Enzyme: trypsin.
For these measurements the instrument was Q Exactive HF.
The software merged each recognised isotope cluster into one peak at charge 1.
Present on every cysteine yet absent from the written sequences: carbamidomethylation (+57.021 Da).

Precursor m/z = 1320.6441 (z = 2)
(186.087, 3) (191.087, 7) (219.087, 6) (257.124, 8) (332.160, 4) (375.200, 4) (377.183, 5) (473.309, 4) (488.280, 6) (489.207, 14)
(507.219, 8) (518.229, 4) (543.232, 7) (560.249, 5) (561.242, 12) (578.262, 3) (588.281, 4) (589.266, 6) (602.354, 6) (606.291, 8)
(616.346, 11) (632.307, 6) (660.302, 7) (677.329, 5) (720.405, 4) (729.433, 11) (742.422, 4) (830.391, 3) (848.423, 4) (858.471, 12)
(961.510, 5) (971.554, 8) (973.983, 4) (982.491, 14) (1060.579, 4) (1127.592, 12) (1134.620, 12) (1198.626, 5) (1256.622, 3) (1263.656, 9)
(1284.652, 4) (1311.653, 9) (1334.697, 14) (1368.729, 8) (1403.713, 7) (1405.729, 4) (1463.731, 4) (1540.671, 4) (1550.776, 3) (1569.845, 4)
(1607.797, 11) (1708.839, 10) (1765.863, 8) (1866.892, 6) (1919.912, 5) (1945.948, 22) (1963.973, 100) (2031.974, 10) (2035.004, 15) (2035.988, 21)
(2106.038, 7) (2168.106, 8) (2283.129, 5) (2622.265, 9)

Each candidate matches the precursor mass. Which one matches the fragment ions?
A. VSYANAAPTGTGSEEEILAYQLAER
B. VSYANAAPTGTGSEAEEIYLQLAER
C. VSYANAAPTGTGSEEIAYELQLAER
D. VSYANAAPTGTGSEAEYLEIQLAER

Candidate D. Ion matches (b and y): 16 for A, 19 for B, 18 for C and 21 for D.

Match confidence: high, 99%
Matched peaks: 1963.973 is y18, 1945.948 is y18-H2O, 2035.004 is y19, 1334.697 is y11, 982.491 is y18(2+), 858.471 is y7, 1134.620 is y9, 729.433 is y6, 1607.797 is y14, 616.346 is y5, 1708.839 is y15, 1311.653 is precursor-H2O(2+), 1263.656 is y10, 971.554 is y8, 257.124 is internal ANA, 1765.863 is y16, 606.291 is b6, 660.302 is b7-NH3, 2106.038 is y20, 1866.892 is y17, 589.266 is b6-NH3, 488.280 is y4, 677.329 is b7, 332.160 is b3-H2O, 518.229 is b5-NH3, 1463.731 is y12, 375.200 is y3, 973.983 is y18-NH3(2+), 588.281 is b6-H2O, 186.087 is internal AN, 1550.776 is y13